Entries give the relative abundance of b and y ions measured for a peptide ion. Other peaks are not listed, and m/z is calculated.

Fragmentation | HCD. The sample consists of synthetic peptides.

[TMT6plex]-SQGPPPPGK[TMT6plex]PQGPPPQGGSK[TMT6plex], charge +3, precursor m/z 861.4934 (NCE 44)
317.202 41 b1
376.276 17 y1
401.735 3 y6^2
445.261 48 b2
450.261 7 y7^2
463.308 6 y2
498.787 2 y8^2
502.282 100 b3
520.329 11 y3
577.351 28 y4
599.335 32 b4
652.890 12 b9^2
696.388 11 b5
705.409 9 y5
765.446 8 b11^2
793.441 5 b6
793.956 2 b12^2
802.462 41 y6
899.515 41 y7
944.046 2 y15^2
947.515 6 b8
996.568 17 y8
1053.589 13 y9
1278.700 8 y11
1304.773 3 b9

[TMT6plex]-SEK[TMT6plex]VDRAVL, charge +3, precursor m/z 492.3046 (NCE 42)
132.102 18 y1
231.170 14 y2
302.207 1 y3
317.202 13 b1
402.255 53 b3^2
446.245 17 b2
451.789 42 b4^2
458.309 52 y4
509.303 100 b5^2
515.335 8 y7^2
573.336 8 y5
579.856 26 y8^2
622.872 1 b7^2
672.404 6 y6
1017.598 2 b5

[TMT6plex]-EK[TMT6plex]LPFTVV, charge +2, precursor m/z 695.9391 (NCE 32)
217.155 4 y2
359.213 4 b1
463.807 5 b4^2
537.342 41 b5^2
562.324 6 y5
587.865 100 b6^2
637.400 77 b7^2
716.471 5 b2
829.555 10 b3
1032.666 2 y7
1073.676 3 b5
1174.724 2 b6

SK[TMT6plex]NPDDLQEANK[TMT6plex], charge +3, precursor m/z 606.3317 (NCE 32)
376.276 30 y1
386.214 8 b5^2
409.732 4 y5^2
443.727 39 b6^2
445.297 30 b2
490.319 73 y2
500.269 32 b7^2
559.340 58 b3
561.356 100 y3
564.298 20 b8^2
628.820 16 b9^2
629.827 6 y9^2
664.338 7 b10^2
690.398 95 y4
771.420 19 b5
818.457 40 y5
886.447 54 b6
931.541 5 y6
999.531 30 b7
1046.568 4 y7
1127.589 7 b8